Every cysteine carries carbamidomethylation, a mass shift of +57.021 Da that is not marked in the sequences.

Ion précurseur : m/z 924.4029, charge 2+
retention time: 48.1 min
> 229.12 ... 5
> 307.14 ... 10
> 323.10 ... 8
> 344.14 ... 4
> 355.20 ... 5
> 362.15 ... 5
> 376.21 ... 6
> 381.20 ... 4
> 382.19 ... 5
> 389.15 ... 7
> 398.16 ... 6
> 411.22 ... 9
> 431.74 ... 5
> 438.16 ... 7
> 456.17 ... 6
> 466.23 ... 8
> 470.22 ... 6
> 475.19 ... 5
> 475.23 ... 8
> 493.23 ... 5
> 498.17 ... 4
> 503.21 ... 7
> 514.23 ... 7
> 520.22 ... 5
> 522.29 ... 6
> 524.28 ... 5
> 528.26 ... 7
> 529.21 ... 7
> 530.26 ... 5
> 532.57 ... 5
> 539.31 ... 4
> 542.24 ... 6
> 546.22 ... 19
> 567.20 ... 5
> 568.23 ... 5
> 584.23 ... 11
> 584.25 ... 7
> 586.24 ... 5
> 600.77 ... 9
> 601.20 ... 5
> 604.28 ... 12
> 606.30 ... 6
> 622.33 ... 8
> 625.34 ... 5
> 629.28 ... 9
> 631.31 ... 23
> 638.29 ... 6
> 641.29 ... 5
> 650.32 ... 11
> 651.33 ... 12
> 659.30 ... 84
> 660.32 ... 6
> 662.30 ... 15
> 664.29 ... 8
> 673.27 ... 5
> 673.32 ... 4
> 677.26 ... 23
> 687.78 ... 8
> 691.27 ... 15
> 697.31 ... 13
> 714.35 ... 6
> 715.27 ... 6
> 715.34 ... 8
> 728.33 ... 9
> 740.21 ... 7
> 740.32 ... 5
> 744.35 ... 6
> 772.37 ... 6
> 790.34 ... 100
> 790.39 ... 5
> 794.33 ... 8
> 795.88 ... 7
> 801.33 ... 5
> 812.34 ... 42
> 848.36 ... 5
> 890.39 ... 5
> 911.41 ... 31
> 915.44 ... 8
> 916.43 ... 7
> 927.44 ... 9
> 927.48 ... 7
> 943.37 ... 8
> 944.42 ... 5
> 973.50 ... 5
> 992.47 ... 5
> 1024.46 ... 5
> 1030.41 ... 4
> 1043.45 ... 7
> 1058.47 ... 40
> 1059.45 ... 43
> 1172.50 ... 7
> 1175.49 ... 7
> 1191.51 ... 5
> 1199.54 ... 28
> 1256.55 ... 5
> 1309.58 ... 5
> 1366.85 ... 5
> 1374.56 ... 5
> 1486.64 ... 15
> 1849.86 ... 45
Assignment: EGVEMIMPGDNAELDVE (98%)
Mods: none | Elemental formula: C76H122N18O31S2 | Calculated mass: 1846.7965 Da | Precursor mass error: -2.8 ppm | Matched intensity: 35% | Cleavages seen: 8 of 16 | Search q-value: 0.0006 | Taxon: Caulobacter vibrioides | Neutral mass: 1846.791 Da | Peptide ends: one end was not made by the enzyme | Order taken from the database: E1-M5, P8-G9, N11-A12, D15-E17
Peak assignments:
362.15,y3
475.23,y4
604.28,y5
1058.47,y10
546.22,b5
659.30,b6
790.34,b7
944.42,b9
1059.45,b10
1486.64,b14
229.12,y2-H2O
344.14,y3-H2O
641.29,b6-H2O
631.31,a6
584.23,int. PGDNAE

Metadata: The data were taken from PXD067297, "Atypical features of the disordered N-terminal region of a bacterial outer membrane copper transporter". The sample is from Caulobacter vibrioides NA1000. Conditions of this sample: strain: NA1000; medium: PYE. Digest: trypsin. MS instrument: timsTOF Pro.